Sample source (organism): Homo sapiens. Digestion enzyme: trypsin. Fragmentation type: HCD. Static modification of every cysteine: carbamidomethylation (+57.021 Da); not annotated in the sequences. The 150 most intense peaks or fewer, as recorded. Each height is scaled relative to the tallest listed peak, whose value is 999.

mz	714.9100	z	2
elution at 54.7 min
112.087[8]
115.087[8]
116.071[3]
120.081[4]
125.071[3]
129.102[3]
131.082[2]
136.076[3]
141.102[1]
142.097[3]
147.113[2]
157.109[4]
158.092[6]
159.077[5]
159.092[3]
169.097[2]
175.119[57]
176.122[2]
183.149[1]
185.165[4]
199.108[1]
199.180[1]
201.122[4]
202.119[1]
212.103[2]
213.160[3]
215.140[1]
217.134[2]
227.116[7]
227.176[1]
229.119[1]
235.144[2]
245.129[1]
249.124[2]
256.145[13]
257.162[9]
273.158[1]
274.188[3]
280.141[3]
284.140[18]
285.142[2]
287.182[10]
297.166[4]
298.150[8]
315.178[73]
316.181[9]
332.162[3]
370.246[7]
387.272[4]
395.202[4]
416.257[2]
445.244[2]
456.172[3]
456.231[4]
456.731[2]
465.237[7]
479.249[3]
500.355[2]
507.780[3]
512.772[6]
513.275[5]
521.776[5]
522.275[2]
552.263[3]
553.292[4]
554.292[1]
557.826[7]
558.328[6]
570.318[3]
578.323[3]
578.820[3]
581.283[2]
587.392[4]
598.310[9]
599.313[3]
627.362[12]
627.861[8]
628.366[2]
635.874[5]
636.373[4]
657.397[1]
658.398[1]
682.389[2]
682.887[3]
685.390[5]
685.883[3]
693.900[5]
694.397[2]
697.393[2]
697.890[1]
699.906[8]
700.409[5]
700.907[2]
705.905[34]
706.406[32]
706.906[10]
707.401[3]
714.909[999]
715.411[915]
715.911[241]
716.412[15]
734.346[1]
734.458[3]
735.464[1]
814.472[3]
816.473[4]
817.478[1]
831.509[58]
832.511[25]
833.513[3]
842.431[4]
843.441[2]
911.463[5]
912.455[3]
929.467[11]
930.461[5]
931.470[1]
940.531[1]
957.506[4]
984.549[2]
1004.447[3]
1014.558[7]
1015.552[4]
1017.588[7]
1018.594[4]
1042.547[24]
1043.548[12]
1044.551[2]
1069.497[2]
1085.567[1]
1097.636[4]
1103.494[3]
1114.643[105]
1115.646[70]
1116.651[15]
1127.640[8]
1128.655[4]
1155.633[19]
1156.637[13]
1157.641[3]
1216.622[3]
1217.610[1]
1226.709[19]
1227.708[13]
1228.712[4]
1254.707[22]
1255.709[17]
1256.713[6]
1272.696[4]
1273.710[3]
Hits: {"ASRPWPFSLLVR": "confident"}
Modifications: none; Calculated monoisotopic mass: 1427.8038 Da; Precursor mass error: +1.2 ppm; Matched intensity: 95%; Backbone bonds with an ion: 10 of 11; Taxon: Homo sapiens; Measured neutral mass: 1427.805 Da; Stretches of unproven order: A1-S2
Ions assigned:
112.087 R-NH3 immonium
120.081 F immonium
131.082 a2
157.109 y1-H2O
158.092 y1-NH3
159.077 b2
159.092 W immonium
175.119 y1
176.122 y1 M+1
185.165 LV-CO internal
199.180 LL-CO internal
201.122 SL internal
213.160 LV internal
217.134 PF-CO internal
227.176 LL internal
245.129 PF internal
256.145 PW-CO internal
257.162 y2-NH3
274.188 y2
284.140 PW internal
285.142 PW internal M+1
287.182 a3
297.166 b3-H2O
298.150 b3-NH3
315.178 b3
316.181 b3 M+1
332.162 PFS internal
370.246 y3-NH3
387.272 y3
395.202 b4-NH3
416.257 y7++
445.244 PFSL internal
456.231 b8-H2O++
456.731 b8-H2O++ M+1
465.237 b8++
500.355 y4
512.772 b9-H2O++
513.275 b9-H2O++ M+1
521.776 b9++
522.275 b9++ M+1
557.826 y9++
558.328 PFSLL internal
570.318 a5
578.323 b10++
578.820 b10++ M+1
581.283 b5-NH3
587.392 y5
598.310 b5
599.313 b5 M+1
627.362 y10-NH3++
627.861 y10-NH3++ M+1
628.366 y10-NH3++ M+2
635.874 y10++
636.373 y10++ M+1
657.397 PFSLLV internal
705.905 p-H2O++
706.406 p-H2O++ M+1
706.906 p-H2O++ M+2
707.401 p-H2O++ M+3
714.909 p++
715.411 p++ M+1
715.911 p++ M+2
716.412 p++ M+3
734.458 y6
735.464 y6 M+1
831.509 y7
832.511 y7 M+1
833.513 y7 M+2
842.431 b7
843.441 b7 M+1
929.467 b8
1014.558 a9
1017.588 y8
1018.594 y8 M+1
1042.547 b9
1043.548 b9 M+1
1044.551 b9 M+2
1114.643 y9
1115.646 y9 M+1
1116.651 y9 M+2
1127.640 a10
1155.633 b10
1156.637 b10 M+1
1157.641 b10 M+2
1226.709 a11
1227.708 a11 M+1
1228.712 a11 M+2
1254.707 b11
1255.709 b11 M+1
1256.713 b11 M+2